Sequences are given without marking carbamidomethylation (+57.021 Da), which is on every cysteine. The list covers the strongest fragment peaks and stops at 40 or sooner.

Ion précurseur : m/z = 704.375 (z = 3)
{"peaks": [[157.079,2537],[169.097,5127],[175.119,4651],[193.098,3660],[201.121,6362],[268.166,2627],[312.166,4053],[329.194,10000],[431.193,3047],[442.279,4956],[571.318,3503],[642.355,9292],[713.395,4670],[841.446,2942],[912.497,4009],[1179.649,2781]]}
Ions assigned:
175.119  y1
329.194  y3
442.279  y4
571.318  y5
642.355  y6
713.395  y7
841.446  y8
912.497  y9
1179.649  y12
312.166  y3-NH3
431.193  b4-H2O
201.121  a2
169.097  int(PA)
268.166  int(PAV)
Best hit: EVGYAGELLPAVAQAAELPGR
Posterior probability: 0.90
Modifications: none; Calculated mass: 2110.1059 Da; Bond coverage: 9 of 20; Observed mass: 2110.103 Da

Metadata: The origin of the sample is Microbacterium sp. LEw-1055. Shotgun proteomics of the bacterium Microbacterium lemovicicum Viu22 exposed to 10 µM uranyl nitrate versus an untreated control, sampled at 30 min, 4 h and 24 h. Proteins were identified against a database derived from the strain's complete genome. Protein cleavage by trypsin. What were the spectra measured on? Q Exactive HF.